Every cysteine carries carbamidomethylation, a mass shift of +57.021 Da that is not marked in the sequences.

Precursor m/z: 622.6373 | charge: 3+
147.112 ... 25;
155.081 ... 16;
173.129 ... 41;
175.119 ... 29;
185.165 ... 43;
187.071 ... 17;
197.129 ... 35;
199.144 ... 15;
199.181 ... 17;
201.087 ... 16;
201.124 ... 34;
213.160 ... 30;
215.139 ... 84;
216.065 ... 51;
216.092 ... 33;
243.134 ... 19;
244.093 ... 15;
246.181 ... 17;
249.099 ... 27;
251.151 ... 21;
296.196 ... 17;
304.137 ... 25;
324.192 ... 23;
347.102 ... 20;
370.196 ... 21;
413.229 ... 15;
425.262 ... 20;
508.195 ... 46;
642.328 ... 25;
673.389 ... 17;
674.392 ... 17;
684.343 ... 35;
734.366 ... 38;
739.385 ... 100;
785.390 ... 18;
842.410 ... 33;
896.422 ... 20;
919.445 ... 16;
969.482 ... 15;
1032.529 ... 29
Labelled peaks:
| m/z | ion |
|---|---|
| 175.12 | y1 +R |
| 413.23 | y3 +HT |
| 642.33 | y6 +GAT |
| 739.39 | y7 +P |
| 370.20 | y7++ |
| 969.48 | y9 +TE |
| 249.10 | b2 +(-17.03)-QH |
| 508.20 | b4 +MQ |
| 734.37 | b6 +LL |
Peptide matches: {"(-17.03)-QHMQLLYTEPGATHTR": "firm, 99%"}
Chemical formula: C81H124N24O25S; Matched intensity: 28%; Cleavages seen: 8 of 15; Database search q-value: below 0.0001; Source protein: Collagen type XVIII alpha 1 chain (COL18A1, F1N6W9); Taxon: Bos taurus; Precursor neutral mass: 1864.890 Da; Order taken from the database: Q1-H2, M3-Q4, T8-E9, G11-T13, H14-T15
Likely also present: LSLCGEESFGTGSDHIR, charge 3, m/z 622.29; its peaks: b2 201.12, y3 425.26, y6 684.34, y7 785.39, y8 842.41

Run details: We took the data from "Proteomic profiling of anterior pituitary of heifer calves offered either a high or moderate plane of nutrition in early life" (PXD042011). The origin of the sample is Bos taurus. Frozen pituitary tissue was bead-homogenised and the protein extracted, then digested with the PreOmics iST kit. Label-free LC-MS/MS used an M-Class UPLC coupled to a Q Exactive HF-X in random order. Proteins were quantified with MaxQuant. Sample conditions: material: anterior pituitary; time: 21 weeks of age. Protease for the digest: trypsin. Fragmented by HCD.